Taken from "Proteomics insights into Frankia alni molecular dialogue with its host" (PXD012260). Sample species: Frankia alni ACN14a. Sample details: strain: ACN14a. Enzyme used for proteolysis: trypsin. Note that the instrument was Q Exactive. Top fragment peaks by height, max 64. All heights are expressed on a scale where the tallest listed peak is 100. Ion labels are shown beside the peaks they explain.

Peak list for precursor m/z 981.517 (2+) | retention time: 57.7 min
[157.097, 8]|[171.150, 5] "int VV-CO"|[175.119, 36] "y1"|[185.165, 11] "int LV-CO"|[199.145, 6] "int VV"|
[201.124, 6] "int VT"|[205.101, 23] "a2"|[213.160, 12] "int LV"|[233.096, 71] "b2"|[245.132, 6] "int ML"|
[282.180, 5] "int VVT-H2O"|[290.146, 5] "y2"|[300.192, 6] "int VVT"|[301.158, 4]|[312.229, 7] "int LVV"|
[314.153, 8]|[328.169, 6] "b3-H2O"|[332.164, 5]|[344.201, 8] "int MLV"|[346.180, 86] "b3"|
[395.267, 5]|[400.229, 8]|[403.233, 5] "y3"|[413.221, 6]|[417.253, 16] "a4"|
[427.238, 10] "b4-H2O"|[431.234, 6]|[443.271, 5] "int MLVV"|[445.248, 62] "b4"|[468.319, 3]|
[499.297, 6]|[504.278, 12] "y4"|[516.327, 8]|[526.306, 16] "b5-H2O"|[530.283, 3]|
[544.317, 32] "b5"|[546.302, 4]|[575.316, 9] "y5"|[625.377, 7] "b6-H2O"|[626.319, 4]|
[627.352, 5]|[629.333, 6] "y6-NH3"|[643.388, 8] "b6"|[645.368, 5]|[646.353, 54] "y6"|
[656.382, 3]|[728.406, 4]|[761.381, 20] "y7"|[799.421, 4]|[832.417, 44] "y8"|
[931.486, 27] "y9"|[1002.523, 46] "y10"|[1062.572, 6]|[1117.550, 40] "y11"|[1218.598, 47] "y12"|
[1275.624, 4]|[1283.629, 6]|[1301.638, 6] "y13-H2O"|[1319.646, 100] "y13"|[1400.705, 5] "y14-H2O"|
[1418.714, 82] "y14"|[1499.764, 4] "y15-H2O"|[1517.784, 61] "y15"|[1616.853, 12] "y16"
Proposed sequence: TMLVVVTTDAVADAATLDR - 0.99
Molecular formula: C83H144N22O30S
Theoretical neutral mass: 1961.0139 Da
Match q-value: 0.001
Taxon: Frankia alni
Specificity: one end was not made by the enzyme
Residues whose order the peaks leave open: T1-M2